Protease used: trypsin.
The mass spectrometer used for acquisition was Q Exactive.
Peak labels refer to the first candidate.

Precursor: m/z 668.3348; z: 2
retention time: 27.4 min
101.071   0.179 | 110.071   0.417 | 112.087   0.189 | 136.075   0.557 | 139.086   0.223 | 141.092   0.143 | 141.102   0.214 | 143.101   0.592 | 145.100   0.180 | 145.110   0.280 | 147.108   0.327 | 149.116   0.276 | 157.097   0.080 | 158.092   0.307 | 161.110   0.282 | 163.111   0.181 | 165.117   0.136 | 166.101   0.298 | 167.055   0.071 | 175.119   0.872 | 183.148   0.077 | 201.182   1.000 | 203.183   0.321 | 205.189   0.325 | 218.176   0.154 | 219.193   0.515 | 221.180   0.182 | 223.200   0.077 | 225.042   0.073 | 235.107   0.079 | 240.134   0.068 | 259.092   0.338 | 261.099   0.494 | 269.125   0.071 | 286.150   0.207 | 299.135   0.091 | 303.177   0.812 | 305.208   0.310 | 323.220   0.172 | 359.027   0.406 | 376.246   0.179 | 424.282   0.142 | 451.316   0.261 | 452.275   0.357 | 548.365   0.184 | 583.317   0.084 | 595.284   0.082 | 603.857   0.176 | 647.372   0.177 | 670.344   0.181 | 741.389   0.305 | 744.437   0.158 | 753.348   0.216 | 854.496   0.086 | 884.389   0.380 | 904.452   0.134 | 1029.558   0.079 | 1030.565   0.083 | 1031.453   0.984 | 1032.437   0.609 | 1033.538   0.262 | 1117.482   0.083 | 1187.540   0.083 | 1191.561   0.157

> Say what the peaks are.
- 175.119: y1 +R
- 303.177: y2 +Q
- 595.284: y4 +YE
- 753.348: y6 +SA
- 884.389: y7 +M
- 452.275: b1 +(+304.21)-F
- 583.317: b2 +M
- 670.344: b3 +S
- 741.389: b4 +A
- 904.452: b5 +Y
- 158.092: y1-NH3
- 286.150: y2-NH3
- 424.282: a1
- 101.071: imm(Q)
- 112.087: imm(R-NH3)
- 136.075: imm(Y)

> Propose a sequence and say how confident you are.
(+304.21)-FMSAYEQR
Confidence: 0.99

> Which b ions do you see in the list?
b1, b2, b3, b4 and b5.